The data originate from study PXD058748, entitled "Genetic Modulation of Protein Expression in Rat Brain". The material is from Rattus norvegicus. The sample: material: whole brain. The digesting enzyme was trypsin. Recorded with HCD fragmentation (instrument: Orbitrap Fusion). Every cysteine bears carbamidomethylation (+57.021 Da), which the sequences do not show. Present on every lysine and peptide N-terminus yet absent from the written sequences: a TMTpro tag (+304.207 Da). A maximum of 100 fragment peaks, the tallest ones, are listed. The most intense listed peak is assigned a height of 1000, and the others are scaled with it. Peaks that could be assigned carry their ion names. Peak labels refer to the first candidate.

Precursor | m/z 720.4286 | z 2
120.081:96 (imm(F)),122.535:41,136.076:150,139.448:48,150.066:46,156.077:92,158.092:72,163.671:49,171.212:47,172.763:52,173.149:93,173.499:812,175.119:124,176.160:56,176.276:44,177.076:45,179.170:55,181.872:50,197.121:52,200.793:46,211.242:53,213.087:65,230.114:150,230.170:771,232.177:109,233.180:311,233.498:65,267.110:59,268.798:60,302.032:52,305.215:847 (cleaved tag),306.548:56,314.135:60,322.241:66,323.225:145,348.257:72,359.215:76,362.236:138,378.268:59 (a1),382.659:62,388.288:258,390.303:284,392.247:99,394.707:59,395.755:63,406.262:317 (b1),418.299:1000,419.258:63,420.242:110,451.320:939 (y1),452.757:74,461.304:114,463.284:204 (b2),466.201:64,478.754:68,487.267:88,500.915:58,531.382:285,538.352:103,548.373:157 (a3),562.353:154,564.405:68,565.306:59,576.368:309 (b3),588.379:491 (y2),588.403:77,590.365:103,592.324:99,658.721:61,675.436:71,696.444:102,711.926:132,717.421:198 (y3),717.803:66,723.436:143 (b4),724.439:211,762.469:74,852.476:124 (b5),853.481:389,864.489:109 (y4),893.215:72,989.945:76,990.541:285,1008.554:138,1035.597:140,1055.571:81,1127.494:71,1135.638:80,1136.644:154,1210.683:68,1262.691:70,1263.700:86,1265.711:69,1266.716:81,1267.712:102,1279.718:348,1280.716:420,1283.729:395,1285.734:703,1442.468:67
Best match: TGLFEHK 98%
Calculated mass: 1438.8429 Da | Matched intensity: 25% | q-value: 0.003 | Measured neutral mass: 1438.843 Da | Residues whose order the peaks leave open: none